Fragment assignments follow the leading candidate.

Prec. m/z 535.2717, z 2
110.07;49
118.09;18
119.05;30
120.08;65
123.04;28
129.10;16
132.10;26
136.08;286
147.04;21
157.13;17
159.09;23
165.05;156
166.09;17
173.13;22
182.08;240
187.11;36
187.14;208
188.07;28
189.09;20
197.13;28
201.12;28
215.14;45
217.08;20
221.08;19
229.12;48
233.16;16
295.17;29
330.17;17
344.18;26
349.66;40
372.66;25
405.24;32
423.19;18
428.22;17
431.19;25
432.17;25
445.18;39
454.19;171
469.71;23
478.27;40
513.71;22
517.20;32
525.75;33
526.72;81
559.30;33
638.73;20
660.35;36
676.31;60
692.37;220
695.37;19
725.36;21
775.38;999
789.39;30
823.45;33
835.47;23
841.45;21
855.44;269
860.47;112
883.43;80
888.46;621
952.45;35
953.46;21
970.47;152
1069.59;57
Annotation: 182.08 [y1], 295.17 [y2], 883.43 [y7], 970.47 [y8], 187.11 [b2], 559.30 [b5], 660.35 [b6], 775.38 [b7], 888.46 [b8], 860.47 [a8], 187.14 [int. IT-CO], 189.09 [int. TD-CO], 197.13 [int. IT-H2O], 201.12 [int. DL-CO], 215.14 [int. IT], 217.08 [int. TD], 229.12 [int. DL], 330.17 [int. ITD], 136.08 [imm Y]
Top candidate: VSCRITDLY
Estimated confidence: near certain
Monoisotopic mass: 1068.5274 Da | Precursor error: +1.4 ppm | Explained intensity: 60% | Measured neutral mass: 1068.529 Da | Stretches of unproven order: C3-I5

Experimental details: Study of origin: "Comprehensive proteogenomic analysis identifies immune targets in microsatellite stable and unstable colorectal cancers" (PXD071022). Source organism: Homo sapiens. These peptides were analyzed without prior protease digestion. Mass spectrometer: Orbitrap Ascend.